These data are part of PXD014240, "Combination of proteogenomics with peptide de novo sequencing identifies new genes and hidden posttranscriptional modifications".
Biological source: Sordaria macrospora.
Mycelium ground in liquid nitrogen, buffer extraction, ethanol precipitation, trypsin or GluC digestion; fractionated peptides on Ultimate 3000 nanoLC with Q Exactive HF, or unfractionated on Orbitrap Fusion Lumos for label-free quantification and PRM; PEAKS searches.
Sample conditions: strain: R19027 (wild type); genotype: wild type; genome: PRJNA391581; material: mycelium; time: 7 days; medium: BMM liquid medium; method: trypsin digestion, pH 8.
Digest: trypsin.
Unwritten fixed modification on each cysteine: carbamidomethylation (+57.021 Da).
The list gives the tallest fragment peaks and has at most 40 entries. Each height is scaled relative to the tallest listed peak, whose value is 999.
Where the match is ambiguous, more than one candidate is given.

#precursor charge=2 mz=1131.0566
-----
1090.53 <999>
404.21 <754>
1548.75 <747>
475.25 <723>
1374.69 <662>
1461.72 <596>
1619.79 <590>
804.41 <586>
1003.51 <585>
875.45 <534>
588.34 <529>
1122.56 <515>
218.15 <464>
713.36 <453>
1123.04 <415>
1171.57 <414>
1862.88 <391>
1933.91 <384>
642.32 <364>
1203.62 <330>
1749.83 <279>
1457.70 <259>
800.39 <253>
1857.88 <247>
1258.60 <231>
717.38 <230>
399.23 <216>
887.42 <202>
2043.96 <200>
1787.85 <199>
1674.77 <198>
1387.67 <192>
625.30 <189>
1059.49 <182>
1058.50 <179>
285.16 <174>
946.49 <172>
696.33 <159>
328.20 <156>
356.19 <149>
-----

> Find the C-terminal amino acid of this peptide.
Lysine [K].

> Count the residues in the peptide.
Length: 25 residues.

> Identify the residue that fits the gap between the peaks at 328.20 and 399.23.
The step is 71.03; alanine (A) has residue mass 71.04 and matches it.

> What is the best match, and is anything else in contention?
AKGAANEASSGNLSGAASELAGEAK
Probability: 0.99

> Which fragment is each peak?
y2 218.15
GNL internal 285.16
b4 328.20
b5 399.23
y4 404.21
y5 475.25
y6 588.34
b7-NH3 625.30
b7 642.32
b8-NH3 696.33
b8 713.36
y7 717.38
b9 800.39
y8 804.41
y9 875.45
b10 887.42
y10 946.49
y11 1003.51
y12 1090.53
b13 1171.57
y13 1203.62
b14 1258.60
y15 1374.69
b17 1457.70
y16 1461.72
y17 1548.75
y18 1619.79
y20 1862.88
y21 1933.91
b23 2043.96